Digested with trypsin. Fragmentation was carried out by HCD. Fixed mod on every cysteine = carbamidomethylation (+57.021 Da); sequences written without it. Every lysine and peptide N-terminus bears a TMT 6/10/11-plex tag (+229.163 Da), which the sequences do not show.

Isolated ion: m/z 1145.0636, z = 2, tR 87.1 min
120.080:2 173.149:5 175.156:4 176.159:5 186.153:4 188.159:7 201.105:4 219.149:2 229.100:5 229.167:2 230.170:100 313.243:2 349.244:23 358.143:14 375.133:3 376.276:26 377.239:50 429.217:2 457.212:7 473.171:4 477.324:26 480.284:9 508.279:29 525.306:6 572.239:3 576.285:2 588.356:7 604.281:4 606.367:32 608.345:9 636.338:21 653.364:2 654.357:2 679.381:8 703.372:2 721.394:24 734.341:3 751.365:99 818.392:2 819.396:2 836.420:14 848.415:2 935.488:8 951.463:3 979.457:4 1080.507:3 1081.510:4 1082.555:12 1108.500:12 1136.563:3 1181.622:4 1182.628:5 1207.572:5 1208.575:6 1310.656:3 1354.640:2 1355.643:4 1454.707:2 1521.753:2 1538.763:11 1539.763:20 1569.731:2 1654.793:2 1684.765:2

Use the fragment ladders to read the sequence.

The precursor appears at m/z 1145.0636 with charge 2+; its neutral mass is 2288.113 Da.

y ladder from the C-terminus, baseline water + proton = 19.018:
y1 376.276: +357.258 = K(+229.16)
y2 477.324: +101.048 = T
y3 606.367: +129.043 = E
y4 721.394: +115.027 = D
y5 836.420: +115.026 = D
y6 935.488: +99.068 = V
y7 1082.555: +147.067 = F
y8 1181.622: +99.067 = V
y? 1538.763: +357.141 = an open gap
MH+ - last y ion: 750.36 = an open gap

b series, read from the N-terminus, starting from a proton (1.007):
b1 377.239: +376.232 = F with the terminal +229.16
b2 508.279: +131.040 = M
b3 636.338: +128.059 = Q
b4 751.365: +115.027 = D
b5 848.415: +97.050 = P
b6 979.457: +131.042 = M
b7 1108.500: +129.043 = E
b8 1207.572: +99.072 = V
b9 1354.640: +147.068 = F

Spectrum assigned to FMQDPMEVFVDDETK (calc. 2288.111 Da).

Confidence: secure, 99%
Interpreted peaks: 376.276 = y1, 477.324 = y2, 606.367 = y3, 721.394 = y4, 836.420 = y5, 935.488 = y6, 1082.555 = y7, 1181.622 = y8, 1538.763 = y11, 377.239 = b1, 508.279 = b2, 636.338 = b3, 751.365 = b4, 848.415 = b5, 979.457 = b6, 1108.500 = b7, 1207.572 = b8, 1354.640 = b9, 588.356 = y3-H2O, 819.396 = y5-NH3, 818.392 = y12-H2O^2+, 734.341 = b4-NH3, 349.244 = a1, 480.284 = a2, 608.345 = a3, 951.463 = a6, 1080.507 = a7, 201.105 = internal PM-CO, 229.100 = internal PM, 358.143 = internal PME, 375.133 = internal MQD, 457.212 = internal PMEV, 473.171 = internal DPME, 604.281 = internal PMEVF, 120.080 = immonium F, 230.170 = cleaved tag, 1081.510 = a7 M+1, 1182.628 = y8 M+1, 1208.575 = b8 M+1, 1539.763 = y11 M+1